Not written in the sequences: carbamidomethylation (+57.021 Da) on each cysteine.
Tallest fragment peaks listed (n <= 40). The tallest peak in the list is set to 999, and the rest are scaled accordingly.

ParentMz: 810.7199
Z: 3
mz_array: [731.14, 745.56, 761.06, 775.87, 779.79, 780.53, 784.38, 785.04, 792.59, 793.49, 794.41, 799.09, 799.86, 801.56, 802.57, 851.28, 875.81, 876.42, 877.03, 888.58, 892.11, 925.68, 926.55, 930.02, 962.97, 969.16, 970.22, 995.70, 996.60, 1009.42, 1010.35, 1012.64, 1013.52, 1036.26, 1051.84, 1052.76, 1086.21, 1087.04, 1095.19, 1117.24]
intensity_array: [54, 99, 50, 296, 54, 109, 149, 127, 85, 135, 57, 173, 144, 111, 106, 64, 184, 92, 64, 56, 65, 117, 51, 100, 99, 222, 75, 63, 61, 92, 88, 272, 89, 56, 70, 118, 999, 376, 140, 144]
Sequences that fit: {"MQFSSVFDNLNEQDKLDMIR": "fairly confident"}
Modified residues: none
Precursor mass error: +1.0 ppm
Matched intensity: 33%
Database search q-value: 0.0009
Neutral mass: 2429.138 Da
Annotated peaks: 875.81 = y14 2+ | 925.68 = y15 2+ | 969.16 = y16 2+ | 1012.64 = y17 2+ | 1086.21 = y18 2+

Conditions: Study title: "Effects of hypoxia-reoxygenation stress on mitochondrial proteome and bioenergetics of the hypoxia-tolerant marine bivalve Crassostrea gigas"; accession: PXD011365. The sample under study is from Magallana gigas. Sample conditions: material: gill mitochondria; extract: phosphoprotein-enriched mitochondrial proteins. Digestion: trypsin. Fragments were measured at unit resolution, so match them within 0.5 m/z.